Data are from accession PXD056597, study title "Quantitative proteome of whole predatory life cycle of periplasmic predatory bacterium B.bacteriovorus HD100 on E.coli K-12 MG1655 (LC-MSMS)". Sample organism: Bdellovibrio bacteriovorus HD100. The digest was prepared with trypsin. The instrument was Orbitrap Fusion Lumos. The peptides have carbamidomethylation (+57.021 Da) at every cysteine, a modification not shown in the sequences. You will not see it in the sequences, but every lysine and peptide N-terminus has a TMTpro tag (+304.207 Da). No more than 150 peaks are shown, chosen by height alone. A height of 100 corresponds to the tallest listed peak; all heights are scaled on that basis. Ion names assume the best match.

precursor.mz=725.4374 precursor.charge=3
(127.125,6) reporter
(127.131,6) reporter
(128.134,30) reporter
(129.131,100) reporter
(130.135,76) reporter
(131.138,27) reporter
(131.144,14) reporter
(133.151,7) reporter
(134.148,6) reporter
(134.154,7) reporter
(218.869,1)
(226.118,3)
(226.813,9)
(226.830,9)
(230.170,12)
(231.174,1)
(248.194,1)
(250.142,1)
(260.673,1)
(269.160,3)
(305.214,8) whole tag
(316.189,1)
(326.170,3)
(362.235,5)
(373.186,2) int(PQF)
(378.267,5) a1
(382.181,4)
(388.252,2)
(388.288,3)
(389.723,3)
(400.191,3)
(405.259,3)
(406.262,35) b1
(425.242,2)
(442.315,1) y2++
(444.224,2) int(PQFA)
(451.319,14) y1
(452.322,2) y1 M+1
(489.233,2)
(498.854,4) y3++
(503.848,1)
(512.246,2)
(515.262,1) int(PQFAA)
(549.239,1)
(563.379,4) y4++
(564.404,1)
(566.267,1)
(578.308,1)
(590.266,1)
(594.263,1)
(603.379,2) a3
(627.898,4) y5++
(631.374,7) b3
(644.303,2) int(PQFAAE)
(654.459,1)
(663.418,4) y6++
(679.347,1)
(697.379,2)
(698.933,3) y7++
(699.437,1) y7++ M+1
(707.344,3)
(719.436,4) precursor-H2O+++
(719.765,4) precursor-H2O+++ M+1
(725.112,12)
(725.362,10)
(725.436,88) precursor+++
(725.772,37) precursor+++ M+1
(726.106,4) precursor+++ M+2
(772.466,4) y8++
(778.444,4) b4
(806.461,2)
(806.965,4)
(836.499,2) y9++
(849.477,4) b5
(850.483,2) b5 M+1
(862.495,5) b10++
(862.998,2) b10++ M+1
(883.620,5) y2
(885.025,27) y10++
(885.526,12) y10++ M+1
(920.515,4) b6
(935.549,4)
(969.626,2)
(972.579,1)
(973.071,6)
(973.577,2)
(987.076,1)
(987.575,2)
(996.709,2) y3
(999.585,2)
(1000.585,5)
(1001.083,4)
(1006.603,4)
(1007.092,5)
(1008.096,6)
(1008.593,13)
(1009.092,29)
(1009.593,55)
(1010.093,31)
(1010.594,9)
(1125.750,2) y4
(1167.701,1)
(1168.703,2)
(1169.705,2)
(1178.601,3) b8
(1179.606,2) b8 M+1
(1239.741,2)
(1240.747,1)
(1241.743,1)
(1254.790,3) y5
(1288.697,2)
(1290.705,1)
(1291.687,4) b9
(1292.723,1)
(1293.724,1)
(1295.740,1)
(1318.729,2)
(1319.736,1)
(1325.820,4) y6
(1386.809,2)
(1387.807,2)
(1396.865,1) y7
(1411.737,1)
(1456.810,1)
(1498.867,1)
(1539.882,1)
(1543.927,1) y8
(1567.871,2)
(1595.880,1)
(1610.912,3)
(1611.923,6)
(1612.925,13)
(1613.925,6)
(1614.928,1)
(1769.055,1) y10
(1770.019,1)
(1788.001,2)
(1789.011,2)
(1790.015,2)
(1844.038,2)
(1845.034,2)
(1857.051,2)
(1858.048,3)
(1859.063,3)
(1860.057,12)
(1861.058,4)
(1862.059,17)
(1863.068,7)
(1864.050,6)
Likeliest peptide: TPQFAAEELKK
P(correct): 99%
Modifications: only the fixed ones
Elemental formula: C81[13C]21H167N17[15N]6O27
Mass error: -1.1 ppm
Matched intensity: 60%
Backbone bonds with an ion: 10 of 10
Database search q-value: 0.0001
Protein match: Cell division protein FtsA (ftsA, Q6MIG8)
Protein's organism: Bdellovibrio bacteriovorus